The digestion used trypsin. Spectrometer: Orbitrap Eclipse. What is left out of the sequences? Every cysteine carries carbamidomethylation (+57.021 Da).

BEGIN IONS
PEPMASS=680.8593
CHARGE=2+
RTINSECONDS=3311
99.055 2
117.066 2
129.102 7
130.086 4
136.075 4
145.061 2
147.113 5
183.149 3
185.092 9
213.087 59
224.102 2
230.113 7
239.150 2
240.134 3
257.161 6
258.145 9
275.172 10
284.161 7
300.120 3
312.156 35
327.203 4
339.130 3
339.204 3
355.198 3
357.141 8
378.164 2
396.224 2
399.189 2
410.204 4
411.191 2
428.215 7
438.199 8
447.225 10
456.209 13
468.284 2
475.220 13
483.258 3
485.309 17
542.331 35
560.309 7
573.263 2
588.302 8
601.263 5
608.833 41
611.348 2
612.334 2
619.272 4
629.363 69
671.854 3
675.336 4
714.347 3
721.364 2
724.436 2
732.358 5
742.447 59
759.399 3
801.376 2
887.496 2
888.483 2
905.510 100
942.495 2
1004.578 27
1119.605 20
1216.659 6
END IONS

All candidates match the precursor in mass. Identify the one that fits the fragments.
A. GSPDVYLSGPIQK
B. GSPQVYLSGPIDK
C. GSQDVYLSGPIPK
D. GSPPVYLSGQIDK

Chosen: A (GSPDVYLSGPIQK). b and y ions that find a matching peak: 17 for A, 6 for B, 4 for C and 6 for D.

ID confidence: 0.99
Fragment matches:
mz,ion
117.066,a2
129.102,y1-18
130.086,y1-17
136.075,imm(Y)
145.061,b2
147.113,y1
185.092,internal SP
213.087,internal PD
224.102,b3-18
257.161,y2-18
258.145,y2-17
275.172,y2
300.120,internal SPD
312.156,internal PDV
339.130,b4-18
339.204,internal PIQ
355.198,internal LSGP
357.141,b4
378.164,internal DVY
396.224,internal GPIQ
399.189,internal SPDV
428.215,a5
438.199,b5-18
456.209,b5
468.284,y4-17
475.220,internal PDVY
485.309,y4
542.331,y5
560.309,y10(2+)
588.302,internal PDVYL
601.263,b6-18
608.833,y11(2+)
611.348,y6-18
612.334,y6-17
619.272,b6
629.363,y6
671.854,precursor-18(2+)
675.336,internal PDVYLS
714.347,b7-18
724.436,y7-18
732.358,b7
742.447,y7
801.376,b8-18
887.496,y8-18
888.483,y8-17
905.510,y8
1004.578,y9
1119.605,y10
1216.659,y11